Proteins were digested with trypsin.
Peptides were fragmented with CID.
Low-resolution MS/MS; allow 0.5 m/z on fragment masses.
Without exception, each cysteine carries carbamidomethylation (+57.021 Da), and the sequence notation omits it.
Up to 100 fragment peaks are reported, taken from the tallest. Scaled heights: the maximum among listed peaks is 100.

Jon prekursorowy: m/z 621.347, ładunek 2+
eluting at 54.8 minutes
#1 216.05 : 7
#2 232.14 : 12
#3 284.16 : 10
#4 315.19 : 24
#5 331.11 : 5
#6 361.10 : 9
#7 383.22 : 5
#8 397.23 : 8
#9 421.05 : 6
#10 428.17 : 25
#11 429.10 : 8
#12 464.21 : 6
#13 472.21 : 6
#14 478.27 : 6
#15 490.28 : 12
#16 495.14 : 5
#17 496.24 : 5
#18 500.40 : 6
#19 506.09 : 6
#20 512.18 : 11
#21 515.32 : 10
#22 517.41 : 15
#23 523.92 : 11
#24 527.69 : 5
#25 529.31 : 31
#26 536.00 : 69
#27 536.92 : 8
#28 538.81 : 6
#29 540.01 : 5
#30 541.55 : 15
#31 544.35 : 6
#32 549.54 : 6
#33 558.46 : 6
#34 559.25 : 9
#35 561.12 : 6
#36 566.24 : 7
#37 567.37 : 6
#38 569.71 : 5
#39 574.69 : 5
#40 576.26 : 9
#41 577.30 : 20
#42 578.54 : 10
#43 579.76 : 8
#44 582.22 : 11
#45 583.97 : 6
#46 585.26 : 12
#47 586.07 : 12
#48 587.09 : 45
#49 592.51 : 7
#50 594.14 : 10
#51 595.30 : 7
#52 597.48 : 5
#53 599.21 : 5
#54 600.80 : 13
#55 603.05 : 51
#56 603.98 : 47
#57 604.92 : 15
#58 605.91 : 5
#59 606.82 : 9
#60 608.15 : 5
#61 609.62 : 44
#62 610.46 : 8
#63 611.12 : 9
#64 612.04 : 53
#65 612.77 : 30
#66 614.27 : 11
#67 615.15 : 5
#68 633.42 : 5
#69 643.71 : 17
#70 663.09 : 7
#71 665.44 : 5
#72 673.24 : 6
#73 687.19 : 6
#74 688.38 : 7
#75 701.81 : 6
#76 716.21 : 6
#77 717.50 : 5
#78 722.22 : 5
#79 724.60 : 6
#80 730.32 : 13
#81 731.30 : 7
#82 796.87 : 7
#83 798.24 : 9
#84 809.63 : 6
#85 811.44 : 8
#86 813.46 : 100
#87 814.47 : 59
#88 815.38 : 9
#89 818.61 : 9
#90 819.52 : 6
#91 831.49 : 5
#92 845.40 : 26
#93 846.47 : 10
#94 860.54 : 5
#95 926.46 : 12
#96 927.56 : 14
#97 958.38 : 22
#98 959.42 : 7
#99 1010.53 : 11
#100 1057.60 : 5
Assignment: ALVLDGNDLVGR (0.99)
Elemental formula: C53H92N16O18
Explained intensity: 20%
Backbone bonds with an ion: 9 of 11
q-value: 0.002
Observed mass: 1240.679 Da
Peptide ends: one end was not made by the enzyme
Marked peaks:
232.14 y2
331.11 y3
559.25 y5
673.24 y6
730.32 y7
845.40 y8
958.38 y9
1057.60 y10
529.31 y10^2
284.16 b3
397.23 b4
512.18 b5
798.24 b8
1010.53 b10
665.44 b7-H2O
612.04 precursor-H2O^2
731.30 y7+i
846.47 y8+i
959.42 y9+i